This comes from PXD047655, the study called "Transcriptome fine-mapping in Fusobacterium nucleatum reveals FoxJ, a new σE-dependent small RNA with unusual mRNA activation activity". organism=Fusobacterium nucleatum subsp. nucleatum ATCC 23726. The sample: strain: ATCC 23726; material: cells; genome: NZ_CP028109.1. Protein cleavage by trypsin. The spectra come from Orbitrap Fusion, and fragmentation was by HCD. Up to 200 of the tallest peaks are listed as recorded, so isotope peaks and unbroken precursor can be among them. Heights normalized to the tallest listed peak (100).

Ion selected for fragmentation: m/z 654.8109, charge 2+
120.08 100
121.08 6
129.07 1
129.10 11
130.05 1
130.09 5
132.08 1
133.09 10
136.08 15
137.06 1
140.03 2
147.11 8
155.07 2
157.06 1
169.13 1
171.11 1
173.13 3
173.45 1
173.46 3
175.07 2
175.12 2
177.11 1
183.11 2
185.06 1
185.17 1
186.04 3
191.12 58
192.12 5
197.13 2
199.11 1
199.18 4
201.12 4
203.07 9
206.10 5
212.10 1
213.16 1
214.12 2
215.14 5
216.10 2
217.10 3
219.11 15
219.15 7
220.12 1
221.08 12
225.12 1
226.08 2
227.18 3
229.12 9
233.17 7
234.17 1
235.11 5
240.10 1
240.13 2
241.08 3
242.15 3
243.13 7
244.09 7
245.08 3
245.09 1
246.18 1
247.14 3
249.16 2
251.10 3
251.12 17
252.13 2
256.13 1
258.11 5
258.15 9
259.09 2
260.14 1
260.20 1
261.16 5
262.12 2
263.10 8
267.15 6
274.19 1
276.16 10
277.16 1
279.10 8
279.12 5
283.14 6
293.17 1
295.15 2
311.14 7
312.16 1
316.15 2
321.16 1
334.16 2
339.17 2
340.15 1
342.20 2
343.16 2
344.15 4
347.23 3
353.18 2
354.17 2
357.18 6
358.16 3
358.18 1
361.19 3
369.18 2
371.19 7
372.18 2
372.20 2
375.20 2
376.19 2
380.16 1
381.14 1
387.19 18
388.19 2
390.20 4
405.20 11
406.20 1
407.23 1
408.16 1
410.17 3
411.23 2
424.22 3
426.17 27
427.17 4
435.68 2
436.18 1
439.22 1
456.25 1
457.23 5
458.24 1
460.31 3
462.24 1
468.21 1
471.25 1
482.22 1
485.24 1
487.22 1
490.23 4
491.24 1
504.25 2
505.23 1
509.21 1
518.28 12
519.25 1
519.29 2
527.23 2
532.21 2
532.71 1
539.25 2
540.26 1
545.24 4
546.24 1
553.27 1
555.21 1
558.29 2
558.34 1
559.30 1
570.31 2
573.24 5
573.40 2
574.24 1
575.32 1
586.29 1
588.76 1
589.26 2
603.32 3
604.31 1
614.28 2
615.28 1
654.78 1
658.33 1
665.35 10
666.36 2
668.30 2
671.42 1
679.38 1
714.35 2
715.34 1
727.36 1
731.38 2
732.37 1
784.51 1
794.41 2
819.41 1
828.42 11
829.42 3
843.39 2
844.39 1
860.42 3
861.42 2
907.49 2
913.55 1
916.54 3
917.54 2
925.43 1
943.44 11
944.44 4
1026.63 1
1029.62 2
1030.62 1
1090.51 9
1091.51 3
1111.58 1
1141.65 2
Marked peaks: 147.11 is y1 +K; 276.16 is y2 +E; 405.20 is y3 +E; 518.28 is y4 +I; 665.35 is y5 +F; 828.42 is y6 +Y; 943.44 is y7 +D; 1090.51 is y8 +F; 219.11 is b2 +AF; 129.10 is y1-H2O; 130.09 is y1-NH3; 258.15 is y2-H2O; 387.19 is y3-H2O; 925.43 is y7-H2O; 191.12 is a2; 215.14 is internal IE-CO; 225.12 is internal IE-H2O; 233.17 is internal FI-CO; 235.11 is internal FD-CO; 241.08 is internal EE-H2O; 243.13 is internal IE; 251.10 is internal DY-CO; 259.09 is internal EE; 261.16 is internal FI; 263.10 is internal FD; 267.15 is internal FF-CO; 279.10 is internal DY; 283.14 is internal YF-CO; 295.15 is internal FF; 311.14 is internal YF; 354.17 is internal IEE-H2O; 372.18 is internal IEE; 390.20 is internal FIE; 410.17 is internal FFD; 424.22 is internal YFI; 426.17 is internal FDY; 519.25 is internal FIEE; 539.25 is internal DYFI; 553.27 is internal YFIE; 573.24 is internal FFDY; 120.08 is F immonium; 136.08 is Y immonium; 121.08 is F immonium 13C; 192.12 is a2 13C; 220.12 is b2 13C; 234.17 is internal FI-CO 13C; 277.16 is y2 13C; 388.19 is y3-H2O 13C; 406.20 is y3 13C; 427.17 is internal FDY 13C; 519.29 is y4 13C; 574.24 is internal FFDY 13C; 666.36 is y5 13C; 829.42 is y6 13C; 944.44 is y7 13C; 1091.51 is y8 13C
Rank 1: AFFDYFIEEK (almost certain, 99%)
Mods: none
Monoisotopic mass: 1307.6074 Da
Precursor mass error: -0.1 ppm
Matched intensity: 59%
Backbone bonds with an ion: 8 of 9
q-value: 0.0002
Protein match: SsrA-binding protein (smpB, Q8RFS8)
Protein's organism: Fusobacterium nucleatum